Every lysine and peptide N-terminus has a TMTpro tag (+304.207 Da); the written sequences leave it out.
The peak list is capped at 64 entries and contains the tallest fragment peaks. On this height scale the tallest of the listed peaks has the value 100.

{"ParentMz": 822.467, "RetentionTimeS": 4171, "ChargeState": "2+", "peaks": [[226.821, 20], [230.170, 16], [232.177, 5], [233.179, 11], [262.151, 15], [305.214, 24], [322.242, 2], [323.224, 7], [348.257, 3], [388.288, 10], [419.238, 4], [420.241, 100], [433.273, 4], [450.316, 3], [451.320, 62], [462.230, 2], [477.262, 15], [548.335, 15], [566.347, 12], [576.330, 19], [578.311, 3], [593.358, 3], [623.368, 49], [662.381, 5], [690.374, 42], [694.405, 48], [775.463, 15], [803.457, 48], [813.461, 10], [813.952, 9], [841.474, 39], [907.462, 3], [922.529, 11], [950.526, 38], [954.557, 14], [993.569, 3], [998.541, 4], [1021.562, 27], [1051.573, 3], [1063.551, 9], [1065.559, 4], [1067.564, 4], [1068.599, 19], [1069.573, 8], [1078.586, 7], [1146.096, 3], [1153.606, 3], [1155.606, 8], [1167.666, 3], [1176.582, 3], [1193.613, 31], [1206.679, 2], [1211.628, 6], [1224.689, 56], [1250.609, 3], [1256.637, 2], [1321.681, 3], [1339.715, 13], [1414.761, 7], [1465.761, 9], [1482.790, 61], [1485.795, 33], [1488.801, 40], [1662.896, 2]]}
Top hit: N(+0.98)GVNLFAGDK
Confidence: 99%
Elemental formula: C61[13C]14H120N14[15N]4O22; Monoisotopic mass: 1642.9176 Da; Bond coverage: 9 of 9; Measured neutral mass: 1642.919 Da; Order not fixed by the main ion series: none
Peak identities:
420.241 → b1
451.320 → y1
1224.689 → y9
623.368 → y3
803.457 → b5
694.405 → y4
690.374 → b4
841.474 → y5
950.526 → b6
1193.613 → b9
1021.562 → b7
305.214 → whole tag
576.330 → b3
1068.599 → y7
775.463 → a5
548.335 → a3
477.262 → b2
954.557 → y6
566.347 → y2
922.529 → a6
813.461 → precursor-H2O²⁺
813.952 → precursor-NH3²⁺
1078.586 → b8
662.381 → a4
1167.666 → y8
1051.573 → y7-NH3
1176.582 → b9-NH3
993.569 → a7
1206.679 → y9-H2O

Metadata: Protease used: trypsin. Instrument of acquisition: Orbitrap Fusion Lumos.